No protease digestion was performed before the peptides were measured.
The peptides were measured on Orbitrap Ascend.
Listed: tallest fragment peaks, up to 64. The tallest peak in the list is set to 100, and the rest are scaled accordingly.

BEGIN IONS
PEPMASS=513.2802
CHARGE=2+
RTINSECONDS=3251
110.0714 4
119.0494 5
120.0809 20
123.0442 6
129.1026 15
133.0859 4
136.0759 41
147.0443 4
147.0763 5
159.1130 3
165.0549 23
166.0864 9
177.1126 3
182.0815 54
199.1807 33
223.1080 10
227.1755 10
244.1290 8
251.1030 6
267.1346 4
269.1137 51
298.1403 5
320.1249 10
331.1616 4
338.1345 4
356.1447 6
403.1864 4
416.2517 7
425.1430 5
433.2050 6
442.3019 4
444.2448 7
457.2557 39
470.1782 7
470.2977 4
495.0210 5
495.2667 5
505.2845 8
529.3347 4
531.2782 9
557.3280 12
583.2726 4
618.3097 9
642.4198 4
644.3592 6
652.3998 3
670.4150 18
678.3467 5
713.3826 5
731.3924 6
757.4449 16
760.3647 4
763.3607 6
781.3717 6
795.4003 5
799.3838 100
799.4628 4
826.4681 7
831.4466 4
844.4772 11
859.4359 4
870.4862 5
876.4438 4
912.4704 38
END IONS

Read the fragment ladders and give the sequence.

In neutral form, the 2+ precursor at m/z 513.2802 has a mass of 1024.546 Da.

y ions read from the C-terminal end; the starting point is water plus a proton (19.018):
y1 182.0815: +163.0637 = Y
y2 269.1137: +87.0322 = S
y3 356.1447: +87.0310 = S
y? 799.3838: +443.2391 = an unread stretch
y? 912.4704: +113.0866 = L/I
MH+ minus the last y ion: 113.08 = L/I

The b ions, taken from the N-terminus, build up from a proton (1.007):
b2 227.1755: +226.1682 = maybe L/I + L/I
b4 470.2977: +243.1222 = a gap, perhaps D + K, or R + S
b5 557.3280: +87.0303 = S
b6 670.4150: +113.0870 = L/I
b7 757.4449: +87.0299 = S
b8 844.4772: +87.0323 = S
What is left from the last b ion to MH+ less water: 163.07 = Y

Reading, N- to C-terminus: LL(243.1222 Da)SLSSY (unresolved stretches are given as masses). L stands for leucine or isoleucine, which have the same mass.

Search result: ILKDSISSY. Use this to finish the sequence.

243.1222 Da is KD, whose residues add up to 243.122.
Whole peptide: calculated 1024.544 Da, measured 1024.546.

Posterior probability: 0.99
Identified fragments:
m/z 182.0815: y1
m/z 269.1137: y2
m/z 356.1447: y3
m/z 799.3838: y7
m/z 912.4704: y8
m/z 227.1755: b2
m/z 470.2977: b4
m/z 557.3280: b5
m/z 670.4150: b6
m/z 757.4449: b7
m/z 844.4772: b8
m/z 251.1030: y2-H2O
m/z 338.1345: y3-H2O
m/z 781.3717: y7-H2O
m/z 652.3998: b6-H2O
m/z 826.4681: b8-H2O
m/z 199.1807: a2
m/z 442.3019: a4
m/z 529.3347: a5
m/z 642.4198: a6
m/z 244.1290: KD internal
m/z 331.1616: KDS internal
m/z 444.2448: LKDS internal
m/z 136.0759: Imm-Y